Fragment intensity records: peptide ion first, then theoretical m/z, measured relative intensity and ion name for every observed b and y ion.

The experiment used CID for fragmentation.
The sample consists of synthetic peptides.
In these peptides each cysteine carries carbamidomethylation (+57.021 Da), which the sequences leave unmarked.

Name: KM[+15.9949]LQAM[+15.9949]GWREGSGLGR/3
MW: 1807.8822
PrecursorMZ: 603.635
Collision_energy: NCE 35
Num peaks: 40
173.116 1 y3 2+
175.119 1 y1
195.114 2 b3 2+
232.140 1 y2
245.143 1 y5 2+
259.144 3 b4 2+
276.138 3 b2
338.175 1 y7 2+
345.224 2 y3
368.180 1 b6 2+
389.222 3 b3
396.691 2 b7 2+
402.246 4 y4
416.225 4 y8 2+
489.278 3 y5
489.730 3 b8 2+
509.265 3 y9 2+
517.280 1 b4
537.776 11 y10 2+
546.299 9 y6
567.781 4 b9 2+
588.317 4 b5
611.293 3 y11 2+
632.302 2 b10 2+
646.812 19 y12 2+
675.342 5 y7
704.329 2 b12 2+
710.841 25 y13 2+
735.353 41 b6
767.383 83 y14 2+
789.382 3 b14 2+
792.374 2 b7
817.893 3 b15 2+
831.443 3 y8
840.901 100 y15 2+
978.454 2 b8
1017.522 1 y9
1074.544 1 y10
1134.555 1 b9
1263.597 1 b10

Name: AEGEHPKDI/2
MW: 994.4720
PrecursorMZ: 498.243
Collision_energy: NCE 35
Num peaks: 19
201.087 34 b2
247.129 19 y2
258.108 6 b3
305.171 4 y5 2+
375.182 9 b7 2+
375.224 9 y3
387.151 8 b4
398.203 78 y7 2+
432.696 44 b8 2+
462.725 22 y8 2+
472.277 100 y4
524.210 82 b5
609.336 23 y5
621.263 1 b6
738.378 3 y6
749.358 40 b7
795.400 68 y7
864.385 4 b8
924.442 2 y8

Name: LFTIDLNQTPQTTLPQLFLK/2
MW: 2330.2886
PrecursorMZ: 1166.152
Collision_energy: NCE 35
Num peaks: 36
362.207 1 b3
407.265 4 y3
475.292 1 b4
520.349 3 y4
590.318 2 b5
594.853 1 y10 2+
643.379 1 y11 2+
648.408 1 y5
693.903 1 y12 2+
703.403 2 b6
745.461 58 y6
757.932 1 y13 2+
817.445 2 b7
858.545 12 y7
871.496 1 y15 2+
945.504 6 b8
959.592 8 y8
1046.552 13 b9
1060.640 7 y9
1109.609 1 y19 2+
1143.604 1 b10
1188.699 1 y10
1271.663 2 b11
1285.751 100 y11
1372.711 2 b12
1386.799 33 y12
1473.758 3 b13
1514.858 8 y13
1586.842 13 b14
1628.901 12 y14
1683.895 1 b15
1741.985 3 y15
1811.954 1 b16
1857.012 4 y16
1925.038 3 b17
1970.096 1 y17

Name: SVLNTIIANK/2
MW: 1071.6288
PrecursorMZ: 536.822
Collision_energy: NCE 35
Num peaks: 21
187.108 28 b2
261.156 12 y2
279.684 1 y5 2+
300.192 15 b3
330.208 1 y6 2+
332.193 37 y3
387.229 1 y7 2+
414.235 9 b4
443.771 53 y8 2+
445.277 40 y4
493.306 4 y9 2+
515.282 12 b5
558.361 21 y5
628.366 15 b6
659.409 24 y6
741.451 14 b7
773.452 45 y7
812.488 7 b8
886.536 100 y8
926.531 5 b9
985.604 1 y9

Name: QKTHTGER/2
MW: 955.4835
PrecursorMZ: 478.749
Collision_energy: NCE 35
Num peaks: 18
175.119 76 y1
231.619 1 y4 2+
248.137 1 b4 2+
257.161 4 b2
300.148 4 y5 2+
304.162 38 y2
327.172 7 b6 2+
358.208 2 b3
361.183 2 y3
391.693 21 b7 2+
462.231 37 y4
495.267 4 b4
596.315 5 b5
599.290 7 y5
653.337 51 b6
700.337 3 y6
782.379 100 b7
828.432 13 y7

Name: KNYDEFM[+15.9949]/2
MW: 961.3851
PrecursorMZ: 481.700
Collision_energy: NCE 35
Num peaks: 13
166.053 38 y1
243.145 3 b2
261.121 1 b4 2+
313.122 66 y2
399.177 2 b6 2+
406.208 17 b3
442.164 7 y3
521.235 17 b4
557.191 15 y4
650.278 69 b5
720.255 9 y5
797.346 100 b6
834.297 2 y6

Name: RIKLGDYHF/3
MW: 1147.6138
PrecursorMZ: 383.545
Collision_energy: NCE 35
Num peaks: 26
152.076 1 y2 2+
166.086 19 y1
199.647 1 b3 2+
233.608 1 y3 2+
256.189 14 b4 2+
270.192 6 b2
284.700 2 b5 2+
291.121 1 y4 2+
303.145 2 y2
319.632 47 y5 2+
342.214 10 b6 2+
376.174 5 y6 2+
398.287 20 b3
423.745 4 b7 2+
440.222 1 y7 2+
466.208 8 y3
492.275 100 b8 2+
496.764 1 y8 2+
511.371 1 b4
568.393 1 b5
581.235 4 y4
638.257 15 y5
683.420 2 b6
751.341 2 y6
846.483 1 b7
879.436 1 y7

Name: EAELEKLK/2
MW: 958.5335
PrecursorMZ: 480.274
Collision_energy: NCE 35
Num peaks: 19
147.113 16 y1
201.087 25 b2
259.171 1 y4 2+
260.197 26 y2
315.713 16 y5 2+
330.130 17 b3
350.679 1 b6 2+
380.234 21 y6 2+
388.292 83 y3
407.221 6 b7 2+
415.753 75 y7 2+
443.214 5 b4
517.334 90 y4
572.256 16 b5
630.419 100 y5
700.351 6 b6
759.461 75 y6
813.435 41 b7
830.498 6 y7

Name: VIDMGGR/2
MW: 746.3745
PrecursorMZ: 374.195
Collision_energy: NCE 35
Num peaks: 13
175.119 1 y1
213.160 32 b2
232.140 1 y2
268.118 1 y5 2+
289.162 6 y3
324.660 1 y6 2+
328.187 6 b3
420.202 6 y4
459.227 2 b4
516.249 1 b5
535.229 100 y5
573.270 1 b6
648.313 3 y6

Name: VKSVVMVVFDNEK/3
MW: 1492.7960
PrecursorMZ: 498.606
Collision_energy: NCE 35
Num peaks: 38
147.113 1 y1
158.105 1 b3 2+
195.603 1 y3 2+
207.639 1 b4 2+
228.171 3 b2
253.116 1 y4 2+
257.173 1 b5 2+
276.155 1 y2
315.203 1 b3
322.694 4 b6 2+
326.650 22 y5 2+
372.228 41 b7 2+
376.185 32 y6 2+
390.198 4 y3
414.271 5 b4
421.762 78 b8 2+
425.719 18 y7 2+
491.239 7 y8 2+
505.225 16 y4
513.340 7 b5
540.773 1 y9 2+
552.810 3 b10 2+
590.308 1 y10 2+
609.831 1 b11 2+
633.824 3 y11 2+
644.380 22 b6
652.294 100 y5
674.352 3 b12 2+
697.871 1 y12 2+
743.448 44 b7
751.362 41 y6
842.517 8 b8
850.430 6 y7
981.471 1 y8
989.585 1 b9
1080.539 1 y9
1104.612 1 b10
1218.655 1 b11

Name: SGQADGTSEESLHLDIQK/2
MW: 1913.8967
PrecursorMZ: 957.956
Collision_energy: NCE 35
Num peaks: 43
273.119 1 b3
275.171 3 y2
344.156 6 b4
388.255 29 y3
459.183 21 b5
503.282 47 y4
516.205 2 b6
606.317 2 y10 2+
616.366 48 y5
617.253 24 b7
649.833 2 y11 2+
650.276 7 b13 2+
700.357 5 y12 2+
704.285 6 b8
728.868 51 y13 2+
753.425 100 y6
764.332 29 b15 2+
786.381 34 y14 2+
820.874 11 b16 2+
821.900 42 y15 2+
833.327 8 b9
866.509 27 y7
884.903 19 b17 2+
885.929 22 y16 2+
914.440 13 y17 2+
953.541 1 y8
962.370 1 b10
1049.402 5 b11
1082.584 45 y9
1162.486 12 b12
1211.627 25 y10
1298.659 60 y11
1299.545 88 b13
1399.706 15 y12
1412.629 35 b14
1456.728 64 y13
1527.656 32 b15
1571.755 18 y14
1640.740 22 b16
1642.792 16 y15
1768.798 7 b17
1770.850 4 y16
1827.872 1 y17

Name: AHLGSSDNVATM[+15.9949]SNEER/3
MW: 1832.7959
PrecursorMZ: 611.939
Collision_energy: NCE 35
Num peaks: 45
175.119 1 y1
190.108 1 b4 2+
209.103 14 b2
217.106 1 y3 2+
233.624 1 b5 2+
274.127 1 y4 2+
277.140 1 b6 2+
304.162 20 y2
322.187 15 b3
379.209 4 b4
391.161 14 y6 2+
391.675 14 b8 2+
433.204 26 y3
441.209 100 b9 2+
441.685 100 y7 2+
466.241 4 b5
476.728 82 b10 2+
477.203 82 y8 2+
526.737 98 y9 2+
527.252 98 b11 2+
547.247 28 y4
553.273 4 b6
583.759 13 y10 2+
600.769 81 b12 2+
634.279 54 y5
641.272 2 y11 2+
644.285 25 b13 2+
668.300 8 b7
701.307 12 b14 2+
728.304 2 y13 2+
756.815 25 y14 2+
765.828 19 b15 2+
781.315 34 y6
782.343 40 b8
813.357 8 y15 2+
830.349 21 b16 2+
881.411 43 b9
882.362 82 y7
952.448 22 b10
953.399 62 y8
1052.468 3 y9
1053.496 4 b11
1166.511 1 y10
1200.531 1 b12
1287.563 1 b13